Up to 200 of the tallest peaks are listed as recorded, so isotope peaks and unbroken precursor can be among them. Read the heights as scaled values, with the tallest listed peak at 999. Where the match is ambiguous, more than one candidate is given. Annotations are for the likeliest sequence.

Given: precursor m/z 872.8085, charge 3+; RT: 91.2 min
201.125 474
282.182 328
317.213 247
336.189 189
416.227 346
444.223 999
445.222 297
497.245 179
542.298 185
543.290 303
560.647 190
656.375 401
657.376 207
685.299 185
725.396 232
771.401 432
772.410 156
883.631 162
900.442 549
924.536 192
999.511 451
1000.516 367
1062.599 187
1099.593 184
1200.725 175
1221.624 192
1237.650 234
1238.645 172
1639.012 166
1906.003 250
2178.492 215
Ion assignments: 282.182 int(PAL), 444.223 y(4)+, 445.222 y(4)+ iso1, 543.290 y(5)+, 656.375 y(6)+, 657.376 y(6)+ iso1, 771.401 y(7)+, 772.410 y(7)+ iso1, 900.442 y(8)+, 999.511 y(9)+, 1000.516 y(9)+ iso1, 1237.650 b(11)+, 1238.645 b(11)+ iso1
Suggested sequence: LYGSTLNIDLFPALVVEDLVPGS(+27.99)R, probability 0.35 / anything else, probability 0.65

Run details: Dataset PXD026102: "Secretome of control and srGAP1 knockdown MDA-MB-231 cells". The sample was obtained from Homo sapiens. The sample: strain: MDA-MB-231; material: conditioned medium (secretome); health: breast cancer; time: 48 h conditioning. The digestion used trypsin. For these measurements the instrument was Q Exactive HF.